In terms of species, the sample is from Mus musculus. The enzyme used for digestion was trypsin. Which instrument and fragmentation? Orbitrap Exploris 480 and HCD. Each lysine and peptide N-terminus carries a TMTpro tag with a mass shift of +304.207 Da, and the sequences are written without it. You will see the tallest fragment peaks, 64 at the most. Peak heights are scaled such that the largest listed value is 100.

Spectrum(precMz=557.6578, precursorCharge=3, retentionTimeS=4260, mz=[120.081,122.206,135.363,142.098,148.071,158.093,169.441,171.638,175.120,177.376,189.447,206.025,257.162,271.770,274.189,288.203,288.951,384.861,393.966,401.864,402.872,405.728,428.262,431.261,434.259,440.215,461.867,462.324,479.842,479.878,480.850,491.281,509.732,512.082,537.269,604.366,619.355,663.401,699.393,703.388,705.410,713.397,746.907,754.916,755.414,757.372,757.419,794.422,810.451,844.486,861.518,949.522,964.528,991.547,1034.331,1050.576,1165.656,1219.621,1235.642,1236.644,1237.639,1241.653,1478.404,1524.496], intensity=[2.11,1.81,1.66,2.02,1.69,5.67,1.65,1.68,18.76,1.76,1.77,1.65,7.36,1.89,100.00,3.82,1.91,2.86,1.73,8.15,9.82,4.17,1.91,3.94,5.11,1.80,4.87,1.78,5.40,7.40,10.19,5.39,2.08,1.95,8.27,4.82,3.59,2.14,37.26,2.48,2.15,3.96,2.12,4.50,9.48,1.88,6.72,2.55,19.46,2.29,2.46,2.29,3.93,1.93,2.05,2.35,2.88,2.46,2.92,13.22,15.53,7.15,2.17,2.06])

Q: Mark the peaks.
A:
y1 +R	175.12
y2 +V	274.19
y6	713.40
y7 +P	810.45
y7++	405.73
y11++	619.36
b1 +E	434.26
b2 +G	491.28
b3 +I	604.37
b4 +T	705.41
b5 +R	861.52
b5++	431.26
b10++	699.39
y1-NH3	158.09
y2-NH3	257.16
y8-NH3	949.52
y9-NH3	1050.58
b5-NH3	844.49
internal-GITR	428.26
internal-PQVD	440.22
internal-PPQVD	537.27

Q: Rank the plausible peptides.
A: EGITRPPQVDVR [secure, 99%]